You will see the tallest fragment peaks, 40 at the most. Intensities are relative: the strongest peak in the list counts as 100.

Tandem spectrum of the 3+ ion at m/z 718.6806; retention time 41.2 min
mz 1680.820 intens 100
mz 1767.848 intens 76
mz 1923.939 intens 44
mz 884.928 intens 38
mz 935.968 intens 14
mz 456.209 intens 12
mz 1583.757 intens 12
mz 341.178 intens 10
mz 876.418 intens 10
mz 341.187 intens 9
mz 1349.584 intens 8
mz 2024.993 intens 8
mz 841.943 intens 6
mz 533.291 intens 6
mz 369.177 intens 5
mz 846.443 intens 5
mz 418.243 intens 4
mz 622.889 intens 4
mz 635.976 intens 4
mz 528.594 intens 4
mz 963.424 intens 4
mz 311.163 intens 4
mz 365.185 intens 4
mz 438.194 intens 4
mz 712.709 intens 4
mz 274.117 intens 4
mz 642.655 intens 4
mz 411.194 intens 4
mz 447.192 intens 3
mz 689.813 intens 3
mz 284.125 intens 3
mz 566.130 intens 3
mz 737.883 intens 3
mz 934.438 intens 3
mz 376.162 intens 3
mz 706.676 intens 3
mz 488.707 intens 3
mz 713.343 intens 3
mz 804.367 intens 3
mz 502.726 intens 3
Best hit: ETGVSPSFDEMKEALDLASK
Match probability: 90%
Could also be: nothing close
Formula: C92H148N22O35S | Calculated mass: 2153.0198 Da | Mass error: +0.1 ppm | Intensity explained: 60% | Bond coverage: 7 of 19 | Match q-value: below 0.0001 | From protein: LexA repressor (lexA, Q9A724) | Protein's organism: Caulobacter vibrioides | Observed mass: 2153.020 Da
Fragment matches:
369.18 → b4-H2O
456.21 → b5-H2O
533.29 → y5
846.44 → y8
1583.76 → y14
1680.82 → y15
1767.85 → y16
1923.94 → y18
2024.99 → y19

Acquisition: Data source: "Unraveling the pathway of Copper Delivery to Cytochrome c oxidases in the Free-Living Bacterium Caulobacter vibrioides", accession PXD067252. Origin (species): Caulobacter vibrioides NA1000. Conditions of this sample: strain: NA1000; material: whole cells. The digest was prepared with trypsin. Spectra from timsTOF Pro.